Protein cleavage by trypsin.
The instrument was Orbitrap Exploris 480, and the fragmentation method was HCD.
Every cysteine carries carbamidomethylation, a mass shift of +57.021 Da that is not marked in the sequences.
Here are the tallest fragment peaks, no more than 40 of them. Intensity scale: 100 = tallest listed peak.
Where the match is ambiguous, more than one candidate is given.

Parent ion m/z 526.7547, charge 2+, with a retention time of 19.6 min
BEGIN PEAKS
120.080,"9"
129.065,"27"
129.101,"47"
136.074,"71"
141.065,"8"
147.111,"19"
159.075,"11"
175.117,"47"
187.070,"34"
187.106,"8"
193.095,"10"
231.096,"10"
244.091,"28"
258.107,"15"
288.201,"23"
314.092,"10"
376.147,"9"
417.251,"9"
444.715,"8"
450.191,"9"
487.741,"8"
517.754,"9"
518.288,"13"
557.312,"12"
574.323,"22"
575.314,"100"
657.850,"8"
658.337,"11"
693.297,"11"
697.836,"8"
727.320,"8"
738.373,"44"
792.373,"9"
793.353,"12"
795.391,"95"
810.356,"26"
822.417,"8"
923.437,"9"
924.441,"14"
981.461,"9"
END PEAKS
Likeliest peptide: AGEGYGTELR, almost certain, 99%
Modified residues: none; Precursor error: +1.3 ppm; Backbone bonds with an ion: 9 of 9; Neutral mass: 1051.495 Da; Residues the ladder does not order: none
Explained peaks: b2 at 129.065, immonium Y at 136.074, internal GT-H2O at 141.065, internal GT at 159.075, y1 at 175.117, internal GE at 187.070, internal TE at 231.096, internal GEG at 244.091, b3 at 258.107, y2 at 288.201, y3 at 417.251, p-H2O^2 at 517.754, y4 at 518.288, y5 at 575.314, y6 at 738.373, y7 at 795.391, y8 at 924.441, y9 at 981.461